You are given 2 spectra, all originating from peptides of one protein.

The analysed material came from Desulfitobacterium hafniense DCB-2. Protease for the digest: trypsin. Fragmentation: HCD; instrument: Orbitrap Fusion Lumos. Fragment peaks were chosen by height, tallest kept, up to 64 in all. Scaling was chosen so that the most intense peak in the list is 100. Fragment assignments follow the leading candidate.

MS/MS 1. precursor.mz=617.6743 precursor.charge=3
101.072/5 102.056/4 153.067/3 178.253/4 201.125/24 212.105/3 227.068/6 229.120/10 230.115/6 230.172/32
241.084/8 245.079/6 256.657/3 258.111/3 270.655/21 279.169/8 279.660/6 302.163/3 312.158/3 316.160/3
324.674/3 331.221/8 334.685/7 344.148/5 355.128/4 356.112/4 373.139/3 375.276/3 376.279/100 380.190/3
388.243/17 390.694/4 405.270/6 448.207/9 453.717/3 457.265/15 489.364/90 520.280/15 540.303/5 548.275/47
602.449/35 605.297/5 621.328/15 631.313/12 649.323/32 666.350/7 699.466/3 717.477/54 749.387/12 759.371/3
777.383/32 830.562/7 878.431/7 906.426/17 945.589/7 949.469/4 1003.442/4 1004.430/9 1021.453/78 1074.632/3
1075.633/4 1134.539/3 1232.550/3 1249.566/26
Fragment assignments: 376.279 -> y1 +K[TMT6plex] | 489.364 -> y2 +L | 602.449 -> y3 +L | 717.477 -> y4 +D | 830.562 -> y5 +I | 945.589 -> y6 +D | 1074.632 -> y7 +E | 331.221 -> b1 +[TMT6plex]-T | 388.243 -> b2 +G | 548.275 -> b3 +C[Carbamidomethyl] | 649.323 -> b4 +T | 777.383 -> b5 +Q | 906.426 -> b6 +E | 1021.453 -> b7 +D | 1134.539 -> b8 +I | 1249.566 -> b9 +D | 699.466 -> y4-H2O | 631.313 -> b4-H2O | 759.371 -> b5-H2O | 1003.442 -> b7-H2O | 1004.430 -> b7-NH3 | 1232.550 -> b9-NH3 | 520.280 -> a3 | 621.328 -> a4 | 749.387 -> a5 | 878.431 -> a6 | 201.125 -> int. DI-CO | 212.105 -> int. TQ-H2O | 227.068 -> int. ED-H2O | 229.120 -> int. DI | 230.115 -> int. TQ | 245.079 -> int. ED | 258.111 -> int. QE | 344.148 -> int. DID | 355.128 -> int. QED-H2O | 373.139 -> int. QED | 101.072 -> imm Q | 102.056 -> imm E | 230.172 -> whole tag | 1075.633 -> y7 isotope
Top hit: [TMT6plex]-TGC[Carbamidomethyl]TQEDIDLLK[TMT6plex] (firm)

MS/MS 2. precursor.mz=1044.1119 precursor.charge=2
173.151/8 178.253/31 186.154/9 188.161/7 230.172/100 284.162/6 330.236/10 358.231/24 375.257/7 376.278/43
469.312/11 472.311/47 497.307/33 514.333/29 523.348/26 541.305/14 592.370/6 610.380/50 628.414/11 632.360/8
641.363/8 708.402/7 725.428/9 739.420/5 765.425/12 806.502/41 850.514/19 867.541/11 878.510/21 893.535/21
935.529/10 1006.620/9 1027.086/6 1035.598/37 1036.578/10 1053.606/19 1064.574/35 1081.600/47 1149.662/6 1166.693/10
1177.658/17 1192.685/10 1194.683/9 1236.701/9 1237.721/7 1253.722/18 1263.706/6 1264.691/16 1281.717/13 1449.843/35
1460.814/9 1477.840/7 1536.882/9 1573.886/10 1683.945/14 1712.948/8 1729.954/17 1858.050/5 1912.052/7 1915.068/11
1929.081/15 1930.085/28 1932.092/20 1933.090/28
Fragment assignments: 376.278 -> y1 +K[TMT6plex] | 523.348 -> y2 +F | 610.380 -> y3 +S | 806.502 -> y5 +PV | 893.535 -> y6 +S | 1006.620 -> y7 +I | 1192.685 -> y9 +GE | 1573.886 -> y13 | 358.231 -> b1 +[TMT6plex]-Q | 514.333 -> b2 +R | 725.428 -> b4 +PN | 1081.600 -> b8 | 541.305 -> b8 2+ | 1194.683 -> b9 +I | 1281.717 -> b10 +S | 641.363 -> b10 2+ | 1477.840 -> b12 +PV | 739.420 -> b12 2+ | 592.370 -> y3-H2O | 497.307 -> b2-NH3 | 708.402 -> b4-NH3 | 765.425 -> b5-NH3 | 878.510 -> b6-NH3 | 935.529 -> b7-NH3 | 1064.574 -> b8-NH3 | 1177.658 -> b9-NH3 | 1263.706 -> b10-H2O | 1264.691 -> b10-NH3 | 632.360 -> b10-H2O 2+ | 1460.814 -> b12-NH3 | 330.236 -> a1 | 1053.606 -> a8 | 1166.693 -> a9 | 1253.722 -> a10 | 1449.843 -> a12 | 1035.598 -> precursor-NH3 2+ | 284.162 -> int. SPV | 230.172 -> whole tag
Top hit: [TMT6plex]-QRPNGIGEISPVSFK[TMT6plex] (firm)

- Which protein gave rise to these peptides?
  CRISPR-associated protein TM1801 (Dhaf_2185, B8FSK8).

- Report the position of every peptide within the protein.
  QRPNGIGEISPVSFK (33-47), TGCTQEDIDLLK (198-209).

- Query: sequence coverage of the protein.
  The covered part amounts to 27 of 294 residues (9%).